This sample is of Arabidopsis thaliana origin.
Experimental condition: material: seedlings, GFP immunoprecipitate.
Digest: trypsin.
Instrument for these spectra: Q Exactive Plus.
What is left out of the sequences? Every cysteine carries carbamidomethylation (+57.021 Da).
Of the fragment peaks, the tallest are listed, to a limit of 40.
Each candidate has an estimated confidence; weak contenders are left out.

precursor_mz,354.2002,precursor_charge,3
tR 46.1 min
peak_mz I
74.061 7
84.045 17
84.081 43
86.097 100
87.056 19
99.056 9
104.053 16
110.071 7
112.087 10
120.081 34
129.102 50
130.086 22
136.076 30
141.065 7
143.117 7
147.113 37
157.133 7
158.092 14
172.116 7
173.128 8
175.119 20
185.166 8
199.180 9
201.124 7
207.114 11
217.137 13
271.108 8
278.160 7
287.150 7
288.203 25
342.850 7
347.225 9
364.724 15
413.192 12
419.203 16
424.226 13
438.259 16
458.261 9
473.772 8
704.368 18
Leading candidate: NAFRPQTVK
Match confidence: 0.99
Competing matches: none
Mods: none; Monoisotopic mass: 1059.5825 Da; Explained intensity: 46%; Backbone bonds with an ion: 5 of 8; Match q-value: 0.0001; Residues the ladder does not order: R4-Q6, T7-V8
Marked peaks:
y(1) 147.113
y(1)²⁺ 74.061
y(3) 347.225
y(6)²⁺ 364.724
y(7)²⁺ 438.259
y(8)²⁺ 473.772
y(1)-H2O 129.102
y(1)-NH3 130.086
y(4)-NH3 458.261
y(5)-NH3²⁺ 278.160
a(1) 87.056
a(2) 158.092
Imm-Q-NH3 84.045
Imm-K-NH3 84.081
Imm-R-NH3 112.087
Imm-F 120.081